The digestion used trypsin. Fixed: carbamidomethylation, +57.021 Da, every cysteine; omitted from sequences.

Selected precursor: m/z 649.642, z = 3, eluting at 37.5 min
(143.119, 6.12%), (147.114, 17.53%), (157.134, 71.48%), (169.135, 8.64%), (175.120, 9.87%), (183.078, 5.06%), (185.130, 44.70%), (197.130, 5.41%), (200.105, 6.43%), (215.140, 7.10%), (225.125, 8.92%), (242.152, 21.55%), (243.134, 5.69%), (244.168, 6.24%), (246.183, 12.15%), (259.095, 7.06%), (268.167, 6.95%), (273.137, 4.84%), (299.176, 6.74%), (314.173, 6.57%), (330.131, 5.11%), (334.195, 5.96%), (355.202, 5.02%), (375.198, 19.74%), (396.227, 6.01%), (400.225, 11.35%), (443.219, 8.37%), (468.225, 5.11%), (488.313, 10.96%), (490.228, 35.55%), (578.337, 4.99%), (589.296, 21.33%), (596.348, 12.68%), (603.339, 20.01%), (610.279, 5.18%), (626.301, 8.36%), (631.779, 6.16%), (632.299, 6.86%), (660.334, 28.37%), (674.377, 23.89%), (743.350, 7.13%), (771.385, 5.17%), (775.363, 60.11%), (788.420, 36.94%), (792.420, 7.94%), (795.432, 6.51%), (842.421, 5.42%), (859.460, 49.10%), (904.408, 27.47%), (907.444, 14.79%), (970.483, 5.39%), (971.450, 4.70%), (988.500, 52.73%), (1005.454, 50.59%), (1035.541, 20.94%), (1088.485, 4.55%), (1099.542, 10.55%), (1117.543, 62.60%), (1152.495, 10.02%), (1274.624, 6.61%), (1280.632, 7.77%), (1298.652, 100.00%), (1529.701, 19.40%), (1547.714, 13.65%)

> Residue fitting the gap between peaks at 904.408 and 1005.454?
They sit 101.046 apart, and that matches threonine (T) (residue mass 101.048).

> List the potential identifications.
LQGTPVAQM(ox)TEDAVDAER 99%

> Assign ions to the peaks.
175.120 -> y1, 225.125 -> b2-NH3, 242.152 -> b2, 268.167 -> internal-PVA, 299.176 -> b3, 355.202 -> internal-GTPV, 375.198 -> y3, 396.227 -> internal-PVAQ, 400.225 -> b4, 490.228 -> y4, 578.337 -> b6-H2O, 589.296 -> y5, 596.348 -> b6, 631.779 -> y11-H2O++, 660.334 -> y6, 775.363 -> y7, 795.432 -> b8, 904.408 -> y8, 1005.454 -> y9, 1088.485 -> y10-CH4SO, 1152.495 -> y10, 1529.701 -> y14-H2O, 1547.714 -> y14